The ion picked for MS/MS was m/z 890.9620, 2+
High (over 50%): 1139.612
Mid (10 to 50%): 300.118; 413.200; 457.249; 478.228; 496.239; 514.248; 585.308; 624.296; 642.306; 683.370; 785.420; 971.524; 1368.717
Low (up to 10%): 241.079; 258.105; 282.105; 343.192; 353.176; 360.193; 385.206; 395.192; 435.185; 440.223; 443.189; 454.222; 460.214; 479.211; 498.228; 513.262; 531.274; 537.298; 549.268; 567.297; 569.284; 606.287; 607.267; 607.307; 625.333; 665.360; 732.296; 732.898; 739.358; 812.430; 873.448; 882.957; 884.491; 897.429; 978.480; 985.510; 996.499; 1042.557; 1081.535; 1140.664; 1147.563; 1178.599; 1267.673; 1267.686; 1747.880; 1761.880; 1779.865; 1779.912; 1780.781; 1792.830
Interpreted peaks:
y3	360.193
y4	457.249
y5	585.308
y7	785.420
y8	884.491
y9	971.524
y10	1042.557
y11	1139.612
y12	1267.673
y13	1368.717
b2	300.118
b3	413.200
b4	514.248
b5	642.306
b6	739.358
b8	897.429
b9	996.499
y4-NH3	440.223
y12-H2O++	625.333
y14-NH3++	732.898
b2-H2O	282.105
b3-H2O	395.192
b4-H2O	496.239
b5-H2O	624.296
b9-H2O	978.480
b11-H2O	1178.599
a3	385.206
Best candidate: [Acetyl]-EQLTQPASVTVQPGQR
P(correct): 0.99
Could also be: none close
Modified residues: acetylation on the N-terminus
Molecular formula: C75H125N23O27
Calculated monoisotopic mass: 1779.9115 Da
Explained intensity: 74%
Bond coverage: 11 of 15
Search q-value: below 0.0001
Residues whose order the peaks leave open: E1-Q2, T10-V11, G14-R16

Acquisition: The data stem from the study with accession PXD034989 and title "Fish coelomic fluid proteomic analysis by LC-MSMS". Proteins were subjected to digestion with trypsin. The experiment used timsTOF Pro as its mass spectrometer.